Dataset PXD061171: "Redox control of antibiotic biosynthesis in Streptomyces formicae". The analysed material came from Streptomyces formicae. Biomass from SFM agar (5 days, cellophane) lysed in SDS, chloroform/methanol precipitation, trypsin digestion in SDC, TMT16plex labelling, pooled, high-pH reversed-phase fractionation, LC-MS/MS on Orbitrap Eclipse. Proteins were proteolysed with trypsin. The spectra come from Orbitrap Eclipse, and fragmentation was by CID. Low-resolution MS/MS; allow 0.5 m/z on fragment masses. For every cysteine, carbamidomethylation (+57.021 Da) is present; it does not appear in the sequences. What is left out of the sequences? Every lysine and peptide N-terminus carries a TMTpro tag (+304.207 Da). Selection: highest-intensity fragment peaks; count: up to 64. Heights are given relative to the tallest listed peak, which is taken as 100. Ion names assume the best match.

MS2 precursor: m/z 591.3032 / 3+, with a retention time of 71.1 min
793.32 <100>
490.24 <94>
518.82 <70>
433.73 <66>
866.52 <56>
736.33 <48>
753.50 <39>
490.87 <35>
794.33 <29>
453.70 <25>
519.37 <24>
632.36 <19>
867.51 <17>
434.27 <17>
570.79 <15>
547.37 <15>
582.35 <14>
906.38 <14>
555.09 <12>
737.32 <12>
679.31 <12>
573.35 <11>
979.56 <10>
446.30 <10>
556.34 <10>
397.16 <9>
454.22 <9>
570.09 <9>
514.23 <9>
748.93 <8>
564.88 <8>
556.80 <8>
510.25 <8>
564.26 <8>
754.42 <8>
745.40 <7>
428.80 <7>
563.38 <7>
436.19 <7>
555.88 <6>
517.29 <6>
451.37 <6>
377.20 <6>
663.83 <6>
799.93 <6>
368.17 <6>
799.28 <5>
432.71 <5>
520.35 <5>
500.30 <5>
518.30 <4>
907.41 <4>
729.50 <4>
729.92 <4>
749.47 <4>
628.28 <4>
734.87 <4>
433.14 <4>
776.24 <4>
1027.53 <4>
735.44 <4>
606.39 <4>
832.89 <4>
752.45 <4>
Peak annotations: 397.16 is y7²⁺, 433.73 is b5²⁺, 434.27 is b1, 436.19 is y3, 453.70 is y8²⁺, 490.24 is b6²⁺, 510.25 is y9²⁺, 518.82 is b7²⁺, 547.37 is b8²⁺, 564.26 is y4, 606.39 is b3, 679.31 is y5, 735.44 is b4-H2O, 736.33 is y6, 737.32 is y6 iso1, 748.93 is b11²⁺, 753.50 is b4, 754.42 is b4 iso1, 793.32 is y7, 794.33 is y7 iso1, 866.52 is b5, 867.51 is b5 iso1, 906.38 is y8, 907.41 is y8 iso1, 979.56 is b6
ID: EATFLIGGDQCTR [99%]
Modified residues: only the fixed ones
Theoretical neutral mass: 1770.8895 Da
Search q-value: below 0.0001
Protein match: Lipoyl synthase (lipA, A0ABY3WSX5)
Protein positions: 72-84
Neutral mass: 1770.888 Da
Order not shown by the fragments: A2-T3, T12-R13